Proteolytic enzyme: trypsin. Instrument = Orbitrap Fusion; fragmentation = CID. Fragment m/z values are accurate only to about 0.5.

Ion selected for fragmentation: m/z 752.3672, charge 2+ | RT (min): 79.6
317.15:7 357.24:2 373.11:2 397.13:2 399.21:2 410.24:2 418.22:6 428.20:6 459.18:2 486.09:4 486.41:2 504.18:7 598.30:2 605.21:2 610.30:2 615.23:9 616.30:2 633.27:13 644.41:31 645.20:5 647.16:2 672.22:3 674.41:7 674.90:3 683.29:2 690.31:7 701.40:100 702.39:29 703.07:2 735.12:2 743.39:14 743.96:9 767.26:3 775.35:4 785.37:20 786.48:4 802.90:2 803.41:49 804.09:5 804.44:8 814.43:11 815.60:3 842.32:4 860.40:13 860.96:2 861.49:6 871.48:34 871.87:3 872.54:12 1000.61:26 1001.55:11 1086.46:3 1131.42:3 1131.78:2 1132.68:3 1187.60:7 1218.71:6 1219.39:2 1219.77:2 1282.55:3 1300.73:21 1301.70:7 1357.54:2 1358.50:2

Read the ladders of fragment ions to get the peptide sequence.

A precursor at m/z 752.3672 with charge 2+ means a neutral mass of 1502.720 Da.

y ladder, read from the C-terminal end, beginning with water plus a proton (19.018):
y? 317.15: +298.13 = residues not identified by this step
y? 418.22: +101.07 = T
y? 644.41: +226.19 = a gap (could be E + P, or L/I + L/I, in either order)
y? 701.40: +56.99 = G
y? 814.43: +113.03 = L/I
y? 871.48: +57.05 = G
y? 1000.61: +129.13 = E
y? 1218.71: +218.10 = a gap (could be A + F, or A + M(+15.99), or M + S, in either order)
Last y -> MH+ (whole peptide): 285.02 = a gap (could be E + R, or V + W, in either order)

b ladder as read from the N-terminus, with a proton (1.007) as the base:
b? 373.11: +372.10 = maybe W + W
b? 504.18: +131.07 = M
b? 633.27: +129.09 = E
b? 690.31: +57.04 = G
b? 803.41: +113.10 = L/I
b? 860.40: +56.99 = G
b? 1086.46: +226.06 = a gap (could be E + P, or L/I + L/I, in either order)
b? 1187.60: +101.14 = T
b? 1300.73: +113.13 = L/I
b? 1357.54: +56.81 = G
Gap between the last b ion and the whole peptide (MH+, less water): 128.18 = K/Q

Across the two ladders, b 373.11 to the complement of y 1218.71: 87.09 = S

Sequence with mass gaps: <285.02>SMEGLG<226.06>TLG(K/Q). Each L may be isoleucine.

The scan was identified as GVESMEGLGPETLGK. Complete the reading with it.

285.02 = GVE (calculated 285.132)
226.06 = PE (calculated 226.095)
Peptide mass: 1502.729 Da (calculated).

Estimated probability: 99%
Peak annotations: y3 (317.15) | b4 (373.11) | y4 (418.22) | b5 (504.18) | b6-H2O (615.23) | b6-H2O isotope (616.30) | b6 (633.27) | y6 (644.41) | b7-H2O (672.22) | y13++ (674.41) | b7 (690.31) | y7 (701.40) | y7 isotope (702.39) | prec-H2O++ (743.39) | a8 (775.35) | b8-H2O (785.37) | b8-H2O isotope (786.48) | b8 (803.41) | y8 (814.43) | y8 isotope (815.60) | b9-H2O (842.32) | b9 (860.40) | y9 (871.48) | y10 (1000.61) | y10 isotope (1001.55) | b11 (1086.46) | b12 (1187.60) | y12 (1218.71) | b13-H2O (1282.55) | b13 (1300.73) | b13 isotope (1301.70) | b14 (1357.54) | b14 isotope (1358.50)